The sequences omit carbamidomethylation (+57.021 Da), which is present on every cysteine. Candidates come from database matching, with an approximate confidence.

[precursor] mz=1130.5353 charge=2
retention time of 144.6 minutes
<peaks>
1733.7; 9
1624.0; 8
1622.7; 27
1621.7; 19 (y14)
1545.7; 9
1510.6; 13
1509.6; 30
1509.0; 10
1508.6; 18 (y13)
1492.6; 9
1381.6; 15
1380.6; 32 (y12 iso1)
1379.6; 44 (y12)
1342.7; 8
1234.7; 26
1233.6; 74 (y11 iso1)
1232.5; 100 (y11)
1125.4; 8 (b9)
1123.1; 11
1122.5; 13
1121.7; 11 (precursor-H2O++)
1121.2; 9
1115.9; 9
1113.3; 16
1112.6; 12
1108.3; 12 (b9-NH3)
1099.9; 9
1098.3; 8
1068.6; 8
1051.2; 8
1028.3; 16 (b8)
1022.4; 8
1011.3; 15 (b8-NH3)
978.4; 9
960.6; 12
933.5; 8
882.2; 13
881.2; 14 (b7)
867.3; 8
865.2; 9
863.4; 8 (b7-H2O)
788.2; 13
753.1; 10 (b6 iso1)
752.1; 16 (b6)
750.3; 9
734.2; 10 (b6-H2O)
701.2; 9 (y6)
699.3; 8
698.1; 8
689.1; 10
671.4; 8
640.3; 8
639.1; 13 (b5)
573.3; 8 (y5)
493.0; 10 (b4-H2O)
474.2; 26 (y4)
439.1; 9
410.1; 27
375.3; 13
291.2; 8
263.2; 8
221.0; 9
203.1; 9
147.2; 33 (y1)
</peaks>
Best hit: M(+15.99)DM(+15.99)TQLEFPDATFQVVLDK
Assignment confidence: near certain
Runners-up: nothing close
Mods: oxidation on M1 and oxidation on M3
Chemical formula: C99H154N22O34S2
Theoretical neutral mass: 2259.0439 Da
Mass error: +5.4 ppm
Bonds covered: 9 of 18
Taxon: Mus musculus
Measured neutral mass: 2259.056 Da

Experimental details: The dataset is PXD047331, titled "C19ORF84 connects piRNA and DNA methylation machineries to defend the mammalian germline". Biological source: Mus musculus. The sample was digested using trypsin. Run on Orbitrap Fusion Lumos, fragmented with HCD. MS2 resolution: low (0.5 m/z tolerance).